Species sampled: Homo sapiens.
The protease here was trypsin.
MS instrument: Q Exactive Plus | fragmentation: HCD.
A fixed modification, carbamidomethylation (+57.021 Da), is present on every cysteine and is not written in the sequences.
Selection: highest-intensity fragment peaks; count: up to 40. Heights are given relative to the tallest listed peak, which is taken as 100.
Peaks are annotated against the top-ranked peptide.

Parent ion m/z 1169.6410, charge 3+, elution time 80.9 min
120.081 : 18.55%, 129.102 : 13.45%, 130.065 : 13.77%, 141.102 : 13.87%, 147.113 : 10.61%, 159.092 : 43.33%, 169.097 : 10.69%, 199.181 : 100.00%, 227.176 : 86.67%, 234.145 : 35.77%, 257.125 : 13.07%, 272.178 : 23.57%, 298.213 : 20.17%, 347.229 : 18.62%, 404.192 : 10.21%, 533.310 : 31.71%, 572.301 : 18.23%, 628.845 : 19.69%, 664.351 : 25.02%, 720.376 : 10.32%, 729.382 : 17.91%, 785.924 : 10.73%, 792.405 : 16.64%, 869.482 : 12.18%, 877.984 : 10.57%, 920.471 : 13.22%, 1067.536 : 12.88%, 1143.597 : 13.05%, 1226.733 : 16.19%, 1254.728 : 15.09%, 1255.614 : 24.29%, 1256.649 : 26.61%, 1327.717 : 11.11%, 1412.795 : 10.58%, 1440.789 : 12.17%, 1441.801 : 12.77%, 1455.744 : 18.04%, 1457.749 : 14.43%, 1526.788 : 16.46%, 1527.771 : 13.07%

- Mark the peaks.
  y1 +K 147.113, y2 +S 234.145, y3 +I 347.229, y4 +W 533.310, y5 +M 664.351, y6 +Q 792.405, y7 +Q 920.471, y8 +F 1067.536, y10 +ST 1255.614, y12 +SL 1455.744, b2 +II 227.176, b3 +A 298.213, b11 1254.728, b12 +W 1440.789, b16++ 877.984, y1-H2O 129.102, a2 199.181, a11 1226.733, int. AP-CO 141.102, int. AP 169.097, int. QQ 257.125, int. FQQ 404.192, immonium F 120.081, immonium W 159.092, b12 iso1 1441.801

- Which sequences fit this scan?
  IIAPPERKYSVWIGGSILASLSTFQQMWISK
How sure: near certain, 99%

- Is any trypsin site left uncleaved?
  The chain stayed uncut after R7 and K8, which makes 2.